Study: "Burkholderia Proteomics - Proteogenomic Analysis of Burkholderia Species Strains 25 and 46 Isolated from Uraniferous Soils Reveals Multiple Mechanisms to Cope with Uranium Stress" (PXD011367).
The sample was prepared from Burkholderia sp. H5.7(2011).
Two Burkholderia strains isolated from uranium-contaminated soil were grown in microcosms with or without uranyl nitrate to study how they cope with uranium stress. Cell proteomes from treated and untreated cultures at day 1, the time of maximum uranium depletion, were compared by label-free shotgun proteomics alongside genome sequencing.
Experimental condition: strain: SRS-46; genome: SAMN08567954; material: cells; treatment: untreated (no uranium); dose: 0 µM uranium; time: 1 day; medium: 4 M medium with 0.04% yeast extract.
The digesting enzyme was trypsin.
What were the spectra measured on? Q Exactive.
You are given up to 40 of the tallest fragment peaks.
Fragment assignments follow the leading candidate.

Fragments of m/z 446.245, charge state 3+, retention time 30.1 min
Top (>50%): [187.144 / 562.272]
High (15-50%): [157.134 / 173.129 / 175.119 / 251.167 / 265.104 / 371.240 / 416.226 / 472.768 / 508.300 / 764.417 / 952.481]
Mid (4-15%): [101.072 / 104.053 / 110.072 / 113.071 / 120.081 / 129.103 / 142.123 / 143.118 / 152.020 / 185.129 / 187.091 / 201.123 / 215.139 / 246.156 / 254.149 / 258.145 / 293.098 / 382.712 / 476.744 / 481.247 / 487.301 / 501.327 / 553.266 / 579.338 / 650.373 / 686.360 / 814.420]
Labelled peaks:
175.12: y1+ +R
371.24: y3+ +PV
508.30: y4+ +H
579.34: y5+ +A
650.37: y6+ +A
764.42: y7+ +N
382.71: y7++
952.48: y9+ +GM
476.74: y9++
185.13: b2+ +AL
254.15: b3-H2O+
157.13: a2+
258.15: int. SLG
104.05: imm. M
110.07: imm. H
Sequences that fit: {"ALSLGMNAAHPVR": "99%"}
PTMs: none; Formula: C57H97N19O16S; Matched intensity: 34%; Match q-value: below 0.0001; Observed mass: 1335.713 Da; Stretches of unproven order: A1-L2, S3-L4, G5-M6, P11-V12